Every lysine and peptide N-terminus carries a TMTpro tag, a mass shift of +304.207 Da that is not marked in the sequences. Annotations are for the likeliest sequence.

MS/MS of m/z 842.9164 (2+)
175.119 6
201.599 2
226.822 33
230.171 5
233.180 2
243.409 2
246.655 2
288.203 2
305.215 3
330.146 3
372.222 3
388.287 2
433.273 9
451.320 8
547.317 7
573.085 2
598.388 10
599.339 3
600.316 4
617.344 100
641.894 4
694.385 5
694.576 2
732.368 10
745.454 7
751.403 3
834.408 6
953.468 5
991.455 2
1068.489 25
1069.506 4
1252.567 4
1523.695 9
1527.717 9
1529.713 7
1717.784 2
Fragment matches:
- y1 +R, 175.119
- y2 +I, 288.203
- y5 +PMT, 617.344
- y6 +D, 732.368
- y9 +GSD, 991.455
- y11 +NF, 1252.567
- b1 +Q, 433.273
- b2 +N, 547.317
- b3 +F, 694.385
- b4 +G, 751.403
- b6 +SD, 953.468
- b7 +D, 1068.489
- y3-17, 372.222
- y5-18, 599.339
- y5-17, 600.316
- prec-17^2+, 834.408
- internal-PMT, 330.146
- intact tag, 305.215
Best match: QNFGSDDPMTIR
Certainty: 99%
Elemental formula: C65[13C]7H114N18[15N]2O24S; Calculated mass: 1683.8211 Da; Source protein: PNPLA domain-containing protein (Bd3882, Q6MGP2); Taxon: Bdellovibrio bacteriovorus; Neutral mass: 1683.818 Da; Order taken from the database: S5-D6, P8-T10

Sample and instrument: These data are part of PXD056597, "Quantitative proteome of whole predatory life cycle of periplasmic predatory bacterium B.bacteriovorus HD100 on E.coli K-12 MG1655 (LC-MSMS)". The sample was taken from Bdellovibrio bacteriovorus HD100. Proteins were subjected to digestion with trypsin. Tandem mass spectra were obtained on Orbitrap Fusion Lumos.